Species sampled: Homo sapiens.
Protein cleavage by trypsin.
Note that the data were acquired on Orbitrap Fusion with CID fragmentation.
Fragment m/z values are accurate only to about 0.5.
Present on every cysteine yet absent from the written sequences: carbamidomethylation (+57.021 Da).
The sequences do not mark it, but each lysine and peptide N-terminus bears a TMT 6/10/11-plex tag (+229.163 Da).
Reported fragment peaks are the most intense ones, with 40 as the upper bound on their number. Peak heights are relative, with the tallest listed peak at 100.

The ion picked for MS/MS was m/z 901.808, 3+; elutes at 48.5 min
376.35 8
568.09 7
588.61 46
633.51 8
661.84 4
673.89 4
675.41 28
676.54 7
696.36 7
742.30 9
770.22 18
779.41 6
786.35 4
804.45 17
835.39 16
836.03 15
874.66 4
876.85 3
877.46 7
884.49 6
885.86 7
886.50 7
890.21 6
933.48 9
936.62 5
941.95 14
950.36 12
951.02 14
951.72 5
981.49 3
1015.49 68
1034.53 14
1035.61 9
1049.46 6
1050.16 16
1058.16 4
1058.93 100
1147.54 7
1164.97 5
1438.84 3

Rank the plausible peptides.
CSHQPISLLGSFLTEESPDK - very high, 99%

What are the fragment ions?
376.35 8 y1
568.09 7 ?
588.61 46 y3
633.51 8 b9^2+
661.84 4 b10^2+
673.89 4 ?
675.41 28 y4
676.54 7 y4 isotope
696.36 7 b11-H2O^2+
742.30 9 b4
770.22 18 b12-H2O^2+ or b12-NH3^2+
779.41 6 ?
786.35 4 y5-H2O
804.45 17 y5
835.39 16 b13^2+
836.03 15 ?
874.66 4 ?
876.85 3 ?
877.46 7 ?
884.49 6 ?
885.86 7 b14^2+
886.50 7 ?
890.21 6 ?
933.48 9 y6
936.62 5 ?
941.95 14 b15-NH3^2+ or b15-H2O^2+
950.36 12 b15^2+
951.02 14 ?
951.72 5 ?
981.49 3 y16^2+
1015.49 68 b16^2+
1034.53 14 y7
1035.61 9 y7 isotope
1049.46 6 b17-H2O^2+
1050.16 16 ?
1058.16 4 ?
1058.93 100 b17^2+
1147.54 7 y8
1164.97 5 ?
1438.84 3 y11

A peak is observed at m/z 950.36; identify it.
The ion b15^2+ accounts for m/z 950.36: the first 15 residues (CSHQPISLLGSFLTE), charge 2+.

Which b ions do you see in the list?
b4, b9, b10, b13, b14, b15, b16 and b17.

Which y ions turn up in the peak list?
y1, y3, y4, y5, y6, y7, y8, y11 and y16.

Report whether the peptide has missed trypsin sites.
None were missed.